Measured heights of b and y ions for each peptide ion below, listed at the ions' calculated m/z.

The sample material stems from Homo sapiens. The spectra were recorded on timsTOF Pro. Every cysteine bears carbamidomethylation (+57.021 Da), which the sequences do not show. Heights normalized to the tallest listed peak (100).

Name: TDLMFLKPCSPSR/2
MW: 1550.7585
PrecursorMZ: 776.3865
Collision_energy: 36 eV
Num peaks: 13
262.151 74 y2
330.166 100 b3
461.206 23 b4
606.266 38 y5
608.275 49 b5
703.319 64 y6
721.359 52 b6
831.414 34 y7
944.498 13 y8
946.507 63 b8
1091.567 31 y9
1193.569 15 b10
1222.607 47 y10

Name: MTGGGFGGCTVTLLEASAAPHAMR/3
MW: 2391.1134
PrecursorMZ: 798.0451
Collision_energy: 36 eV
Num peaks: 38
306.159 100 y2
347.138 18 b4
377.195 11 y7++
377.197 48 y3
404.160 21 b5
420.711 57 y8++
456.229 45 y9++
514.255 49 y4
520.751 32 y10++
551.228 26 b6
577.293 22 y11++
608.250 43 b7
611.308 97 y5
665.271 28 b8
682.345 96 y6
684.359 72 y13++
733.893 31 y14++
753.382 44 y7
784.417 19 y15++
825.302 36 b9
840.414 69 y8
864.432 41 y16++
892.943 47 y17++
911.452 56 y9
921.453 22 y18++
994.988 20 y19++
1023.498 33 y20++
1025.418 43 b11
1040.494 87 y10
1052.009 28 y21++
1080.520 51 y22++
1109.508 23 b23++
1126.466 10 b12
1153.578 49 y11
1239.550 8 b13
1266.662 10 y12
1367.710 10 y13
1481.676 21 b15

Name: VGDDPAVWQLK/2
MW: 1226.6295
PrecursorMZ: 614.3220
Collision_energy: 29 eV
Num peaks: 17
260.197 34 y2
272.124 43 b3
387.151 62 b4
388.255 39 y3
484.204 15 b5
555.241 70 b6
574.335 71 y4
654.309 34 b7
673.403 58 y5
744.440 96 y6
840.389 56 b8
841.493 68 y7
956.520 49 y8
968.447 34 b9
1071.547 39 y9
1081.531 25 b10
1128.568 100 y10

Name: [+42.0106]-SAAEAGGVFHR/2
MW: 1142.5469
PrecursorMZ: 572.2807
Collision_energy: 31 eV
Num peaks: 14
201.087 17 b2
272.124 17 b3
312.178 19 y2
401.167 13 b4
459.246 20 y3
472.204 18 b5
529.225 4 b6
558.315 7 y4
586.247 17 b7
615.336 38 y5
672.358 100 y6
743.395 36 y7
872.437 37 y8
943.474 16 y9

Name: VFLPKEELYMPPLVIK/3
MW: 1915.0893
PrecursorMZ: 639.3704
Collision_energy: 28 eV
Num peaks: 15
247.144 61 b2
359.265 28 y3
360.228 38 b3
478.776 91 b8++
569.402 51 y5
666.455 100 y6
797.495 41 y7
843.461 29 b7
909.018 72 y15++
956.545 39 b8
960.559 14 y8
1073.643 53 y9
1119.609 57 b9
1202.685 9 y10
1331.728 9 y11

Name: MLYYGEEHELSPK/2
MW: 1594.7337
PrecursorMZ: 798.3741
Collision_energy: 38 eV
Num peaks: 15
244.166 100 y2
245.132 80 b2
408.195 85 b3
571.258 41 b4
573.324 73 y5
710.383 44 y6
757.323 47 b6
839.426 19 y7
968.468 50 y8
1025.490 43 y9
1152.467 19 b9
1188.553 39 y10
1265.551 22 b10
1351.616 24 y11
1352.583 34 b11

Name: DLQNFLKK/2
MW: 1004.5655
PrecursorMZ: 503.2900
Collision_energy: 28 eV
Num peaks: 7
357.177 92 b3
388.292 39 y3
471.220 39 b4
535.360 36 y4
618.288 65 b5
649.403 100 y5
777.462 49 y6